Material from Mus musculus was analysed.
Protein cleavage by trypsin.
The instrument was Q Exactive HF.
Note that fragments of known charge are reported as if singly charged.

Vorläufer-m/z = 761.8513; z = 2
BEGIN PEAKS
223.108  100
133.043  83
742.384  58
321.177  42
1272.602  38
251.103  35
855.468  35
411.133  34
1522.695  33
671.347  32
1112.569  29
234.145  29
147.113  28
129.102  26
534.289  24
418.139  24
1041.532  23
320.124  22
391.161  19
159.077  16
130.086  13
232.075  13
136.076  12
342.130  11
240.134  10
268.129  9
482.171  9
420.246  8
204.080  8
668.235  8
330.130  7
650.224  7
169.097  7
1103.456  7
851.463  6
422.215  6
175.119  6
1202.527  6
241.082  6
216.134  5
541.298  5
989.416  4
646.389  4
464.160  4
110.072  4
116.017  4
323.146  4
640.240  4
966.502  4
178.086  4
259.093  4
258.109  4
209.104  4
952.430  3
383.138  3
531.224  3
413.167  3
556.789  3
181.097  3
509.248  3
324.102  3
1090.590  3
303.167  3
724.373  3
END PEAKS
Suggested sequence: SYC[Carbamidomethyl]AE[Carbamidomethyl]IAHNVSSK (strong)
Mods: carbamidomethylation on C3 and carbamidomethylation on E5
Calculated monoisotopic mass: 1521.6882 Da
Error: -0.1 ppm
Share of listed intensity explained: 84%
Bond coverage: 11 of 12
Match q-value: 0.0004
Protein: Large ribosomal subunit protein eL32 (Rpl32, P62911)
Taxon: Mus musculus
Order taken from the database: S1-Y2
Ions assigned: 147.11: y1+; 234.15: y2+; 321.18: y3+; 420.25: y4+; 534.29: y5+; 671.35: y6+; 742.38: y7+; 855.47: y8+; 1041.53: y9+; 1112.57: y10+; 556.79: y10++; 1272.60: y11+; 251.10: b2+; 411.13: b3+; 482.17: b4+; 668.24: b5+; 989.42: b8+; 1103.46: b9+; 1202.53: b10+; 129.10: y1-H2O+; 130.09: y1-NH3+; 216.13: y2-H2O+; 303.17: y3-H2O+; 724.37: y7-H2O+; 464.16: b4-H2O+; 650.22: b5-H2O+; 223.11: a2+; 383.14: a3+; 640.24: a5+; 1522.70: p+; 204.08: internal-C[Carbamidomethyl]A-CO; 209.10: internal-AH; 232.08: internal-C[Carbamidomethyl]A; 258.11: internal-AE[Carbamidomethyl]; 323.15: internal-AHN; 324.10: internal-YC[Carbamidomethyl]; 418.14: internal-C[Carbamidomethyl]AE[Carbamidomethyl]; 422.22: internal-AHNV; 531.22: internal-C[Carbamidomethyl]AE[Carbamidomethyl]I; 110.07: immonium H; 133.04: immonium C(cam); 136.08: immonium Y